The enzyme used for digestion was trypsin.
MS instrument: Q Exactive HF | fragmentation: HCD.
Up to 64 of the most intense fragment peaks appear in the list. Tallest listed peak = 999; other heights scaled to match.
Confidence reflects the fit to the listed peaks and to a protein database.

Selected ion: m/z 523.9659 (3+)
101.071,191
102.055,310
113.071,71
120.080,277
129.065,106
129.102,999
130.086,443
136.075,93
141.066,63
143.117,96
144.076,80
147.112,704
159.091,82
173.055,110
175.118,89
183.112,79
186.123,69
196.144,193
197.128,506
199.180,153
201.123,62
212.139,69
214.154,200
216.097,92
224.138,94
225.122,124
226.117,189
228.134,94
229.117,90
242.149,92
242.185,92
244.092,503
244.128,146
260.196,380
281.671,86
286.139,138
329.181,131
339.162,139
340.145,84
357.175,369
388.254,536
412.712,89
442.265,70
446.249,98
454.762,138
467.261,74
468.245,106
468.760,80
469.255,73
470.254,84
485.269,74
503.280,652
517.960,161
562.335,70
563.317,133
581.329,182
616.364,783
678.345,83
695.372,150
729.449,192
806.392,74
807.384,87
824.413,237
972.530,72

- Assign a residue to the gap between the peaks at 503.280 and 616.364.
  The gap comes to 113.084. The residue that fits is leucine or isoleucine (L/I), residue mass 113.084.

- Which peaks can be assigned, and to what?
  y1	147.11
y2	260.20
y4	388.25
y5	503.28
y6	616.36
y7	729.45
y9	972.53
b2	242.15
b3	357.18
b4	485.27
y1-H2O	129.10
y1-NH3	130.09
y2-H2O	242.19
b2-H2O	224.14
b2-NH3	225.12
b3-H2O	339.16
b3-NH3	340.15
b4-H2O	467.26
b4-NH3	468.25
b5-NH3	581.33
b6-NH3	695.37
b7-NH3	824.41
b7-NH3++	412.71
b8-H2O++	468.76
b8-NH3++	469.26
a1	101.07
a2	214.15
a3	329.18
precursor-H2O+++	517.96
internal GA	129.07
internal DG	173.06
internal LD-CO	201.12
internal NE-CO	216.10
internal LN	228.13
internal LD	229.12
internal NE	244.09
internal DK	244.13
internal LDG	286.14
Imm-E	102.06

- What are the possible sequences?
  - QLDKLNELLDGALK - 0.99

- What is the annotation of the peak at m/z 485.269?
  You are looking at b4 at m/z 485.269, which corresponds to the first 4 residues (QLDK), charge 1+.